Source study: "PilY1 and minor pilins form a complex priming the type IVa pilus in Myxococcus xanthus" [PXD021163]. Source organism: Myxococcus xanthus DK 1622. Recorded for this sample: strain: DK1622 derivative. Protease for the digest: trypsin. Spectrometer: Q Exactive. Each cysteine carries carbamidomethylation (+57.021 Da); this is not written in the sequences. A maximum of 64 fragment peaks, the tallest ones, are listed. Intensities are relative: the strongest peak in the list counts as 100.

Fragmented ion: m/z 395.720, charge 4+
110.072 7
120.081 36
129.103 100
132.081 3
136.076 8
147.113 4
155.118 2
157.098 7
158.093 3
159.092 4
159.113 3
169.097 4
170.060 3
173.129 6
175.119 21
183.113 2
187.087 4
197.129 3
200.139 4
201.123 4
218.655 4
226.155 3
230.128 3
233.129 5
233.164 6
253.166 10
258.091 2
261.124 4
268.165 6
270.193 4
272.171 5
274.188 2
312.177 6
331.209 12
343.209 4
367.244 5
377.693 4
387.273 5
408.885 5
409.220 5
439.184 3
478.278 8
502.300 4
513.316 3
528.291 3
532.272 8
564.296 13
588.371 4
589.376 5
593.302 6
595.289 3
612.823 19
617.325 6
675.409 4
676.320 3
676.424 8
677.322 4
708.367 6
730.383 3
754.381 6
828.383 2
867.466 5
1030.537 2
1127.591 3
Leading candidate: GVAKPPYLHDDVIR 0.99
Molecular formula: C72H114N20O20
Cleavages seen: 10 of 13
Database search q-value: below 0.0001
From protein: Uncharacterized protein (MXAN_1147, Q1DD66)
Precursor neutral mass: 1578.851 Da
Order not fixed by the main ion series: G1-V2, A3-K4, V12-I13
Interpreted peaks: 175.12 (y1); 387.27 (y3); 502.30 (y4); 617.33 (y5); 754.38 (y6); 377.69 (y6++); 867.47 (y7); 1030.54 (y8); 1127.59 (y9); 564.30 (y9++); 612.82 (y10++); 408.89 (y10+++); 157.10 (b2); 158.09 (y1-NH3); 270.19 (y2-H2O); 129.10 (a2); 200.14 (a3); 226.16 (internal KP); 233.13 (internal PY-CO); 261.12 (internal PY); 110.07 (imm. H); 136.08 (imm. Y); 409.22 (y10+++ iso1)